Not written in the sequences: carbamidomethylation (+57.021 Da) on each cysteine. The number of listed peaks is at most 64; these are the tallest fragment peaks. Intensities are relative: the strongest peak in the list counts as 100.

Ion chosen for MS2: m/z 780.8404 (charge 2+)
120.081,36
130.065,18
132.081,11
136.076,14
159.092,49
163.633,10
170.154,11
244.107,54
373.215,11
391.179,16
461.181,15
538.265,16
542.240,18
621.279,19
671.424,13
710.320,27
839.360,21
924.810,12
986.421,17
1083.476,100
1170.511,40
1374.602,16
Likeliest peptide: WGFSPFEGDGNGYK
Reliability: 99%
PTMs: none
Formula: C73H93N17O22
Theoretical neutral mass: 1559.6681 Da
Bond coverage: 8 of 13
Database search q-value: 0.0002
Observed mass: 1559.666 Da
Stretches of unproven order: G8-D9, G10-K14
Peak assignments: 120.081 imm. F | 136.076 imm. Y | 159.092 imm. W | 244.107 b2 | 391.179 b3 | 538.265 y5 | 542.240 y10²⁺ | 710.320 y7 | 839.360 y8 | 986.421 y9 | 1083.476 y10 | 1170.511 y11 | 1374.602 y13

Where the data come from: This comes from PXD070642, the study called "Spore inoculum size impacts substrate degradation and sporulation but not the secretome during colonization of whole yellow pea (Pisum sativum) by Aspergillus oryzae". Organisms in this study: Lathyrus oleraceus and Aspergillus oryzae RIB40. Conditions of this sample: material: aqueous extract of colonized pea; time: 7 days; medium: whole yellow pea (solid-state fermentation). Enzyme: trypsin. Run on Orbitrap Exploris 480.